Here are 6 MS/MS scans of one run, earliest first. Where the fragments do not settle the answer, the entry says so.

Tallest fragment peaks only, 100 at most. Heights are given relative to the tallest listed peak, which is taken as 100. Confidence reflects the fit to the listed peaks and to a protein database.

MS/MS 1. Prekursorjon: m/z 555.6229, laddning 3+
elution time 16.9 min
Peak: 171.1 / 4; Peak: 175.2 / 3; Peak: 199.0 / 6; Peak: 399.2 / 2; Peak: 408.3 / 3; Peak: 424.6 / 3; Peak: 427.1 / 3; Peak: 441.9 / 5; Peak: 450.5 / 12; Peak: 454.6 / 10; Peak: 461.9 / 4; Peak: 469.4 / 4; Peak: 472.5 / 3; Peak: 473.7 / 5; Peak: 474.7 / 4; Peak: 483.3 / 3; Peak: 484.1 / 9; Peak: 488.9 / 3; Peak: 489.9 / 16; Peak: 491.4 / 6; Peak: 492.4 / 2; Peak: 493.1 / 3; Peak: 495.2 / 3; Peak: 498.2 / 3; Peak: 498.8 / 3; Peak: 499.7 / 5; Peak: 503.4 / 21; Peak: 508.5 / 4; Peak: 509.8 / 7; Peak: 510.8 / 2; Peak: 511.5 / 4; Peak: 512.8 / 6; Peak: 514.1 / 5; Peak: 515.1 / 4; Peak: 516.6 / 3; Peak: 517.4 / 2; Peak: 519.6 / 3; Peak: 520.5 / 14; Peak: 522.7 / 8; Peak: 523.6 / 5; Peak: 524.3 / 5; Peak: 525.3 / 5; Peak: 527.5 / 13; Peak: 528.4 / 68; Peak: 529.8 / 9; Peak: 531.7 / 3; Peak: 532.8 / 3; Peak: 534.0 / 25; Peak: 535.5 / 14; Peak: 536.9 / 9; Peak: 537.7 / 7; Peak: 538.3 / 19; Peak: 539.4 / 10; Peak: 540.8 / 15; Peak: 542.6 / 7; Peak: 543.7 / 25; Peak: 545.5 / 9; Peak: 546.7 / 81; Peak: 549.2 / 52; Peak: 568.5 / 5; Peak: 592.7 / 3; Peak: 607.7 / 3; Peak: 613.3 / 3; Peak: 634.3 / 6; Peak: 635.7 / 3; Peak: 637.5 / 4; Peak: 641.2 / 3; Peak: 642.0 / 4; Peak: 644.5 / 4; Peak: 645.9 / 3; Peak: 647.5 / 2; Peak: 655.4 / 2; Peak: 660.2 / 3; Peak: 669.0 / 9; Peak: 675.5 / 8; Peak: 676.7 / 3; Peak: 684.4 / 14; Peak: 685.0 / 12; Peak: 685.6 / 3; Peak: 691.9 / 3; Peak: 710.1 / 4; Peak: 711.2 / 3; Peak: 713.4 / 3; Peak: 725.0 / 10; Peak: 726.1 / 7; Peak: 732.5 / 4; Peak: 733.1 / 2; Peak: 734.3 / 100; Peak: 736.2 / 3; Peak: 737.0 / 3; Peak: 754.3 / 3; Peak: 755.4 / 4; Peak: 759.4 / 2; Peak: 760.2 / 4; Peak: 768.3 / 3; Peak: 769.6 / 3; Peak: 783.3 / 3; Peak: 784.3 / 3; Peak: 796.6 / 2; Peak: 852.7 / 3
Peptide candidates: none found

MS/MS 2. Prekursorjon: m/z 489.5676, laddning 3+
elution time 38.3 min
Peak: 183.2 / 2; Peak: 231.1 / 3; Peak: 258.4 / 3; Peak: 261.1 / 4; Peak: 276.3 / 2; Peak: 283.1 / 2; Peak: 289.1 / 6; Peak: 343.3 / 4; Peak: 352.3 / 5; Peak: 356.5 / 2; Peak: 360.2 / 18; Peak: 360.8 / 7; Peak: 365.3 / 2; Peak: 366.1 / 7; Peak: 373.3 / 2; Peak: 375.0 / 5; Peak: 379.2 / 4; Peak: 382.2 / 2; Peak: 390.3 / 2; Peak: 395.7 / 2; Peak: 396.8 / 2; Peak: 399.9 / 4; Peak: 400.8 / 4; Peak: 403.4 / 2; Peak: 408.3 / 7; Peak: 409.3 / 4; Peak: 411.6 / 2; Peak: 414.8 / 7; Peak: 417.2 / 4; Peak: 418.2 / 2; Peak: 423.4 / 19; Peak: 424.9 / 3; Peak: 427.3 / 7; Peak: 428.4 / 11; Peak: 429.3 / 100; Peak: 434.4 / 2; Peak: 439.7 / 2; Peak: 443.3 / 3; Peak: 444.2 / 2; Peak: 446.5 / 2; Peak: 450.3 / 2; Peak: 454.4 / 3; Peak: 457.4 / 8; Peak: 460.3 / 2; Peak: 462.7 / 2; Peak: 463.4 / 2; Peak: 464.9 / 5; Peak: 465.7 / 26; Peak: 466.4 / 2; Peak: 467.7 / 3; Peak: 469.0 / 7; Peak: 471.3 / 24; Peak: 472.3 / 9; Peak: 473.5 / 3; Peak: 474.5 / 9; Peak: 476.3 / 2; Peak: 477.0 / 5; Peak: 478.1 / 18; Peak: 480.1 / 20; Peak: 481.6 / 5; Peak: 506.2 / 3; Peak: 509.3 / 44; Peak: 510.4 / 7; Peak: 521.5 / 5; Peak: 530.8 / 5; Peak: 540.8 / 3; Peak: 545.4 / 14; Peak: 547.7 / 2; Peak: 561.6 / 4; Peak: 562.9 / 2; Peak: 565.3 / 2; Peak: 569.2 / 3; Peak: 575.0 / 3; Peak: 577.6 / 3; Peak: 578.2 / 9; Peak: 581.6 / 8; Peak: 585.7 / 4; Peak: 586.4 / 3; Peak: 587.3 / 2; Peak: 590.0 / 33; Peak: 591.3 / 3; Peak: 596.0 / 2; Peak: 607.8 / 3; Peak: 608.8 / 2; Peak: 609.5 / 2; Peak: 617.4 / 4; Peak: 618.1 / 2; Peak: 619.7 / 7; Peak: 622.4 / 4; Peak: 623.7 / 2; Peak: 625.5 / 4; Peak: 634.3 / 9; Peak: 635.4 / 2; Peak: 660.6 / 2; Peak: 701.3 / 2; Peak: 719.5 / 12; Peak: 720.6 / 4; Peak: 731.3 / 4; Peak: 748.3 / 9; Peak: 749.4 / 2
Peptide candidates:
- [+57.0215]-C[+57.0215]AGC[+57.0215]KNPITGFGK 90%
Peak assignments:
b2	289.1
y7^2	360.2
y4	408.3
b7^2	423.4
b8^2	480.1
b4	506.2
y5	509.3
y5+i	510.4
y11^2	590.0
y6	622.4
b5	634.3
b5+i	635.4
y7	719.5
y7+i	720.6
b6	748.3
b6+i	749.4

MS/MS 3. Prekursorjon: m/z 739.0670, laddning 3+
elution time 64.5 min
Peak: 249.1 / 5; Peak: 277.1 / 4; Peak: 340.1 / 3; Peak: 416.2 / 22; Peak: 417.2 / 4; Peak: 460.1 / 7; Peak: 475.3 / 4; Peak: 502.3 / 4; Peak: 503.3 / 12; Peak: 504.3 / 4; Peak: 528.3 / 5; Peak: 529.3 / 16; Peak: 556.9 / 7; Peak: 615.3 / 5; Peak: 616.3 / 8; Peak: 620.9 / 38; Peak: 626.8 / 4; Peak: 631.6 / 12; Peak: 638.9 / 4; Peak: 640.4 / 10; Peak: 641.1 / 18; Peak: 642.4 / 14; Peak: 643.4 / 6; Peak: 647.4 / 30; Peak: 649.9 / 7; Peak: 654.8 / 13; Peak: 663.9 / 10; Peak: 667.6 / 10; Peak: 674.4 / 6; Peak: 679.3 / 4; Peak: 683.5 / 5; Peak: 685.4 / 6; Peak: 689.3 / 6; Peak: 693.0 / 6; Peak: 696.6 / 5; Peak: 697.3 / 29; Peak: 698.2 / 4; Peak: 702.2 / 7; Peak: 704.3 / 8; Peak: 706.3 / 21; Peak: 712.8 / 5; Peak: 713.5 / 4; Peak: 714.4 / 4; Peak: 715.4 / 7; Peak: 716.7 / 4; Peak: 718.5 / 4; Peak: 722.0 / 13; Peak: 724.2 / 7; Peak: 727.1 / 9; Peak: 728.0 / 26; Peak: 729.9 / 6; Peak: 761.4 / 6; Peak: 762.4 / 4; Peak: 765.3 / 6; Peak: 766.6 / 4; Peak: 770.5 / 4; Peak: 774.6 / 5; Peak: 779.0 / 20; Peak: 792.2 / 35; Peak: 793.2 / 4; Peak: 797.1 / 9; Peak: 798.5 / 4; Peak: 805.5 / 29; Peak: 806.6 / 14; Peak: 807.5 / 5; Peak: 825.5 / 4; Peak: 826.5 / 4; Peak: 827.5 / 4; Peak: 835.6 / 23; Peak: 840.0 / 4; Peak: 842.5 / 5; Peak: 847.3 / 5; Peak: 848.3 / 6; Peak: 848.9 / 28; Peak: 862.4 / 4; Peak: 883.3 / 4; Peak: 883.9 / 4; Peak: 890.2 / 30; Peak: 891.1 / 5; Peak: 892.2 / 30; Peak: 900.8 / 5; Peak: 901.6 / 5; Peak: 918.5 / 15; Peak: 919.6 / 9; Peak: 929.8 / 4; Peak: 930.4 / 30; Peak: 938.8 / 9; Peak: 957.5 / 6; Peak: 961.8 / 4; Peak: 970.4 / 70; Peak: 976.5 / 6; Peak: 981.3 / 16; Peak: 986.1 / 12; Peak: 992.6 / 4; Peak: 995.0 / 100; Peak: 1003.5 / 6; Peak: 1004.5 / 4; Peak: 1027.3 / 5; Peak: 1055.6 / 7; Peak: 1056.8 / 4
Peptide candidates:
- QVEYLVNEK[+57.0215]HIYLLPSGR 75%
- QVEYLVNEKH[+57.0215]IYLLPSGR 10%
Taxon: Mus musculus
Peak assignments for the first candidate:
b3-NH3	340.1
y4	416.2
y4+i	417.2
b4-NH3	503.3
b4-NH3+i	504.3
y5	529.3
b5-H2O	615.3
b5-NH3	616.3
y10^2	620.9
b10-H2O^2	640.4
y6	642.4
y6+i	643.4
y11^2	685.4
b11^2	706.3
b6-H2O	714.4
b6-NH3	715.4
y13^2	792.2
y7	805.5
y7+i	806.6
y14^2	848.9
y8	918.5
y8+i	919.6
y15^2	930.4
b8-H2O	957.5
b16^2	992.6
y9	1055.6
y9+i	1056.8

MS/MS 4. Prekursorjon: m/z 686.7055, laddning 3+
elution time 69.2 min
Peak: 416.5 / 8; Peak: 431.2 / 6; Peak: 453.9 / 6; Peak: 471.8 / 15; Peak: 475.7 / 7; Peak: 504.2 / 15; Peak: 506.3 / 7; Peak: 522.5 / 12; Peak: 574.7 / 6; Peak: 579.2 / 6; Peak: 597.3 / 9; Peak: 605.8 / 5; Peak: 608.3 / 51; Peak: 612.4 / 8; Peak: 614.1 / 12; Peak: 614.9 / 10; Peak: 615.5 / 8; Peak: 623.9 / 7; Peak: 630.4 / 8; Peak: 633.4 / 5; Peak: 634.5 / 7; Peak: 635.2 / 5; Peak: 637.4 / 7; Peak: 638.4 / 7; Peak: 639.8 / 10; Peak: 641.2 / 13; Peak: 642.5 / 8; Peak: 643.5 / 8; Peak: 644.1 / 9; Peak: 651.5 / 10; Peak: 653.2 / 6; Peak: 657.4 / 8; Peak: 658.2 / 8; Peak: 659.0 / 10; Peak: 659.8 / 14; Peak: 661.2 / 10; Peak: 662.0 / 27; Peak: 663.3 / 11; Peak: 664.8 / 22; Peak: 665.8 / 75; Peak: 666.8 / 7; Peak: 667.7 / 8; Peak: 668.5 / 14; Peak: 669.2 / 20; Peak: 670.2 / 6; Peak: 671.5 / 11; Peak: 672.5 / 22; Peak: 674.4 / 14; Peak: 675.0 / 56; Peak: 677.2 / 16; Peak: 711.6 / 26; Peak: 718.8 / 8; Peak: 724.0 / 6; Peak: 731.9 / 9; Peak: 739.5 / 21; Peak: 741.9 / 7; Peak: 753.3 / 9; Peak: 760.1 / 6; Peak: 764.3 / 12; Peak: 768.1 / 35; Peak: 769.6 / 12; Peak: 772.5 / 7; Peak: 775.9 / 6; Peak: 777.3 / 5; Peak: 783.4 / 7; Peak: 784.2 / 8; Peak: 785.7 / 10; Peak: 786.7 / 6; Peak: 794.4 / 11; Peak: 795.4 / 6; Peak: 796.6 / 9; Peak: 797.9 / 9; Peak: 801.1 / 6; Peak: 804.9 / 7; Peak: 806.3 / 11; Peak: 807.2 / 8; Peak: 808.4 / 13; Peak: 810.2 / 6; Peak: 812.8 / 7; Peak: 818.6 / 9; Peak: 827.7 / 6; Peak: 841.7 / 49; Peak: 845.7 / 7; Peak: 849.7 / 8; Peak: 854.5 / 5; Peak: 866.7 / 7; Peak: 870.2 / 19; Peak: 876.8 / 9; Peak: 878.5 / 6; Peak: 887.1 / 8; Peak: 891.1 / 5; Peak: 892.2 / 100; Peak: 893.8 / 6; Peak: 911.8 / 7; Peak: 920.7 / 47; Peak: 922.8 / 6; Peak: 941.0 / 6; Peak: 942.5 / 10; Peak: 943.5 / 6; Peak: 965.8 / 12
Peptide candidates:
- AFTGFIVEADTPGIH[+57.0215]IGKK 35%
- AFTGFIVEADTPGIHIGK[+57.0215]K 20%
- AFTGFIVEAD[+57.0215]TPGIHIGKK 10%
Peak assignments for the first candidate:
y11^2	597.3
b6	637.4
y12^2	662.0
y13^2	711.6
y14^2	768.1
y15^2	841.7
y16^2	870.2
b17^2	892.2
y17^2	920.7

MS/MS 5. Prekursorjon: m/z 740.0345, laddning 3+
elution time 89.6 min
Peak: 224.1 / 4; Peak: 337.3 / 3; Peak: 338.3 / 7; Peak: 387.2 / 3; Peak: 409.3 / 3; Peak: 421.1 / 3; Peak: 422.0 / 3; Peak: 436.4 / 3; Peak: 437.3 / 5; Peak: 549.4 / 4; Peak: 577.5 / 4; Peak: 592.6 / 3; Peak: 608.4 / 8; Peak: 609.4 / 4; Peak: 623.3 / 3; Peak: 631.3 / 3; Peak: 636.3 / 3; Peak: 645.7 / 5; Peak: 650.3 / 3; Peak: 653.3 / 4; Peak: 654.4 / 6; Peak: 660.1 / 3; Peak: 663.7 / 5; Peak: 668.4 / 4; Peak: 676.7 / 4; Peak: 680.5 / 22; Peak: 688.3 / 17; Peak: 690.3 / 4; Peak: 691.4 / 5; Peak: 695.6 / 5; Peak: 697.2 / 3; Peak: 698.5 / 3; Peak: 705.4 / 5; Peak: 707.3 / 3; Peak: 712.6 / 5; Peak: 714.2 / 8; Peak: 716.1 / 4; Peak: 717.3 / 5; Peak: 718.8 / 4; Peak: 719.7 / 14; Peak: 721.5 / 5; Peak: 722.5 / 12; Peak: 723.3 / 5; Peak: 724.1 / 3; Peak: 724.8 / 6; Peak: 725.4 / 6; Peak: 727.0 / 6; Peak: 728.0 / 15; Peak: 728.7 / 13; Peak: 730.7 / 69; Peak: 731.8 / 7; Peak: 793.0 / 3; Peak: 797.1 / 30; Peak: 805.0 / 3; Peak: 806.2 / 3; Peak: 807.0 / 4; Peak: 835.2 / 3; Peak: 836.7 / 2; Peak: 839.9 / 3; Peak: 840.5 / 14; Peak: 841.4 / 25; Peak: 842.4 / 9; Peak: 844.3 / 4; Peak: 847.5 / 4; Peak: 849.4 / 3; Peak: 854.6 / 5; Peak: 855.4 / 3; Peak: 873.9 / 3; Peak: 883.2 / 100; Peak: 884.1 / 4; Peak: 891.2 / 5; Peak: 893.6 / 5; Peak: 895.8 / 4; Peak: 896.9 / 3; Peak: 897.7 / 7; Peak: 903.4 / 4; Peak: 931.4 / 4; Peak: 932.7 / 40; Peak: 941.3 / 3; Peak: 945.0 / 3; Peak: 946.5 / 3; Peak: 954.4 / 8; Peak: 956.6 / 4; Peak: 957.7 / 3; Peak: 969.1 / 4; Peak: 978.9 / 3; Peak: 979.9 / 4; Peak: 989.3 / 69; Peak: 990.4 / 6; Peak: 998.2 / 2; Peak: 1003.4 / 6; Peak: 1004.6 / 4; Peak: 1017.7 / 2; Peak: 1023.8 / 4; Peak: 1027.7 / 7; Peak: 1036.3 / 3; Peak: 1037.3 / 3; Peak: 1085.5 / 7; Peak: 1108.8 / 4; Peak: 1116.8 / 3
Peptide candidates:
- QILVGDIGDTVEDPYTSFVK with a sodium ion in place of a proton (+21.982 Da) (unlocalised) 40%
Peak assignments:
b6-H2O	608.4
b13-H2O^2	680.5
b7-NH3	722.5
b7-NH3+i	723.3
y14^2	797.1
y7	841.4
y7+i	842.4
y16^2	883.2
y17^2	932.7
y8	956.6
y18^2	989.3
y9	1085.5

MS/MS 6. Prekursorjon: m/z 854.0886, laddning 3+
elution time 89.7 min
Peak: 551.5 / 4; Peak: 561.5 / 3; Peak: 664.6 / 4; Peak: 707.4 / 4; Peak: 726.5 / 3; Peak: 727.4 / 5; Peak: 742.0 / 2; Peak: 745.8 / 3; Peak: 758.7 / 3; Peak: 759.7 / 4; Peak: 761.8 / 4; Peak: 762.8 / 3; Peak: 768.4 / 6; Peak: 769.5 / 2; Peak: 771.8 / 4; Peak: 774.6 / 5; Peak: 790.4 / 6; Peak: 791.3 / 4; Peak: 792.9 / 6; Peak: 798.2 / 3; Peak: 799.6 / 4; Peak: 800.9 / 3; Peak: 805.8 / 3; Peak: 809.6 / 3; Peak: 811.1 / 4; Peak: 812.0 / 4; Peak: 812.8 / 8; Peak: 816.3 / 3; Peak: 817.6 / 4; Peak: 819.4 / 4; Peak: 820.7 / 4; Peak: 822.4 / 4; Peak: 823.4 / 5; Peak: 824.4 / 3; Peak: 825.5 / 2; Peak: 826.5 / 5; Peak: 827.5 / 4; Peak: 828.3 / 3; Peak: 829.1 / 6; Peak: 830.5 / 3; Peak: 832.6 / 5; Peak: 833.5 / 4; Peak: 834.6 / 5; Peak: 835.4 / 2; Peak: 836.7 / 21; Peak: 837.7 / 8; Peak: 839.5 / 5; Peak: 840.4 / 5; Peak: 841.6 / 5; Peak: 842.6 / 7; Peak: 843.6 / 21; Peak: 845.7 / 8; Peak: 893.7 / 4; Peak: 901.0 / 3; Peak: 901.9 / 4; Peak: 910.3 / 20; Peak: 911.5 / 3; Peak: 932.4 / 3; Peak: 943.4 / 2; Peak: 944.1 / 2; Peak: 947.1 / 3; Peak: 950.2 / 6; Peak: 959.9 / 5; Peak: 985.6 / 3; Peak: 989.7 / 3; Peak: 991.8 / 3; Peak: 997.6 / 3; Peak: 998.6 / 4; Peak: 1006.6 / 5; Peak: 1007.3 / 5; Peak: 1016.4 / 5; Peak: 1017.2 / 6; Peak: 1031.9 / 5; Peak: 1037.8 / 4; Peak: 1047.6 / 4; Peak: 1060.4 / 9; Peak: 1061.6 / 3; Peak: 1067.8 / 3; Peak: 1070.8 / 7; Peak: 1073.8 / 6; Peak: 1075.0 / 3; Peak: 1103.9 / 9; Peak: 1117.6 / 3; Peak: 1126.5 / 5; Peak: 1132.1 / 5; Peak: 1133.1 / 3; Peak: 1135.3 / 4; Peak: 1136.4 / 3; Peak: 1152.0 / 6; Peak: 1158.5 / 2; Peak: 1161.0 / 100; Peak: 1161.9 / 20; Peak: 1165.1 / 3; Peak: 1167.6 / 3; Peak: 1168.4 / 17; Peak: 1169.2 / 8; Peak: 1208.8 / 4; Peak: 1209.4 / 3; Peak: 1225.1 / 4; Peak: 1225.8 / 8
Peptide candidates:
- EQGSH[+57.0215]YETAGNLLSERSVRVDR 20%
- [+57.0215]-EQGSHYETAGNLLSERSVRVDR 10%
- EQGSHYE[+57.0215]TAGNLLSERSVRVDR 5%
Peak assignments for the first candidate:
b9	1060.4
b9+i	1061.6

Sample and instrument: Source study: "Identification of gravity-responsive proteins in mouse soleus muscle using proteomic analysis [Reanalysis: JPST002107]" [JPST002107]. Species: Mus musculus. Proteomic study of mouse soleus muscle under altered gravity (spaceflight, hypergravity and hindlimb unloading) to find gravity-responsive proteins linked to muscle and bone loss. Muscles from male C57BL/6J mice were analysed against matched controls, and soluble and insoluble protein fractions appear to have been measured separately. Recorded for this sample: strain: C57BL/6J; material: soleus muscle; treatment: hypergravity. The digestion used trypsin. The measurements were made on LTQ Orbitrap Elite. Low-resolution MS/MS; allow 0.5 m/z on fragment masses.